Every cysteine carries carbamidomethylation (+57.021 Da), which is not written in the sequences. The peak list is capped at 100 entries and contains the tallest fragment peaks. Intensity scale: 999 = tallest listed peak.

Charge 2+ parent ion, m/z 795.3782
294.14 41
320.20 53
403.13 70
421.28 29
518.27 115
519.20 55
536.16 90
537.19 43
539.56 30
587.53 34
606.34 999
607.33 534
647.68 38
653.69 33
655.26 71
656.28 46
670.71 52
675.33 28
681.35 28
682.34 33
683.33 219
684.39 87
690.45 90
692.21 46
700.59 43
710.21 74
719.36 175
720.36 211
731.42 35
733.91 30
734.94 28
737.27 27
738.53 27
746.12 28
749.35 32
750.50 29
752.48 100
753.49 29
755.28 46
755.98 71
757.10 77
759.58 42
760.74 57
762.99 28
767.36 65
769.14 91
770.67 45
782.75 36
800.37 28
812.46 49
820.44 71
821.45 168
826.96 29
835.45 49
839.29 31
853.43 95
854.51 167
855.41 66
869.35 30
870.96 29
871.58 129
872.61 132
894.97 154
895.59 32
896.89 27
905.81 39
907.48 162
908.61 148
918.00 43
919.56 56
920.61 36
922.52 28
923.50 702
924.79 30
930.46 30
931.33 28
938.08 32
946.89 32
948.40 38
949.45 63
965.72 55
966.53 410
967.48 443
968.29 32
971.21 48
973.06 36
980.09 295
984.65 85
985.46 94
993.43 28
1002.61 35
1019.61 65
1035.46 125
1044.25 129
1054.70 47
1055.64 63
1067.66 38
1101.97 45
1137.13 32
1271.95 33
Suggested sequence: [+27.9949]-GSFTDFSTLPSGAFK
Confidence: moderate
Other possibilities: GS[+27.9949]FTDFSTLPSGAFK (very weak)
The peaks do not settle the modification site.
Neutral mass: 1588.742 Da
What each peak is (best match):
294.14,y2
606.34,y6
719.36,y7
820.44,y8
907.48,y9
320.20,b3
421.28,b4
536.16,b5
683.33,b6
403.13,b4-H2O
518.27,b5-H2O
853.43,b8-H2O
655.26,a6
537.19,b5 isotope
684.39,b6 isotope

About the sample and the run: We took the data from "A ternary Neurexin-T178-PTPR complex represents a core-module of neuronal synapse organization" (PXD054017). Species listed for the study: Mus musculus and Rattus norvegicus. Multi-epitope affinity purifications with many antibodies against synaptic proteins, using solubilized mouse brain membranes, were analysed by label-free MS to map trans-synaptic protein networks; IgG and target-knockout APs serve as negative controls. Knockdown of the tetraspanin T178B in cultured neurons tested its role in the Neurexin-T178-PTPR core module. Sample conditions: material: brain membrane fraction; treatment: affinity purification with anti-GBRA1; method: Orbitrap Elite, CID top10. Proteolysis was carried out with trypsin. Expect fragment mass errors of up to 0.5 m/z.